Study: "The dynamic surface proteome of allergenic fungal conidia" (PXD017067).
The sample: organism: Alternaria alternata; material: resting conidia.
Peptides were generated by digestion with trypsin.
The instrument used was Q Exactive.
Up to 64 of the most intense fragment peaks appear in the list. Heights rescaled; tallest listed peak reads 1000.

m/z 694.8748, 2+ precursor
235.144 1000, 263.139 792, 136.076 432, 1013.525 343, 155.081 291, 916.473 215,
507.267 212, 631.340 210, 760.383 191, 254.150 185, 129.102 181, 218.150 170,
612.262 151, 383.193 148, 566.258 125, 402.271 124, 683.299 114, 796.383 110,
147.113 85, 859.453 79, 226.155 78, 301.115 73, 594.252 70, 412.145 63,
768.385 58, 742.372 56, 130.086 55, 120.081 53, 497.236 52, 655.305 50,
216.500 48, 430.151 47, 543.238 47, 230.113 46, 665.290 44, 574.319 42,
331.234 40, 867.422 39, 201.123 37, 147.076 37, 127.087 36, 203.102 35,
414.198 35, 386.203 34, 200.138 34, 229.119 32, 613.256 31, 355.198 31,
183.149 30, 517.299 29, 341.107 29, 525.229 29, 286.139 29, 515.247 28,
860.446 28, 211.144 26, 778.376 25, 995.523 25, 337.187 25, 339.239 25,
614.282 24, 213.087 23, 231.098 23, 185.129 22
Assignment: VYLPGVEGGDAIAK - secure
Modifications: none; Molecular formula: C63H101N15O20; Calculated mass: 1387.7347 Da; Intensity explained: 77%; Bonds covered: 12 of 13; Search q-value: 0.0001; Measured neutral mass: 1387.735 Da; Order not shown by the fragments: V1-Y2
Peak annotations:
127.087 int. PG-CO
129.102 y_1-H2O
130.086 y_1-NH3
136.076 immonium Y
147.113 y_1
155.081 int. PG
183.149 int. LP-CO
185.129 int. AI
200.138 y_2-H2O
201.123 y_2-NH3
211.144 int. LP
218.150 y_2
229.119 int. VE
235.144 a_2
254.150 int. PGV
263.139 b_2
286.139 int. GVE
301.115 int. GGDA
331.234 y_3
383.193 int. PGVE
402.271 y_4
497.236 int. PGVEGG
507.267 y_11(2+)
517.299 y_5
574.319 y_6
631.340 y_7
742.372 y_8-H2O
760.383 y_8
859.453 y_9
916.473 y_10
995.523 y_11-H2O
1013.525 y_11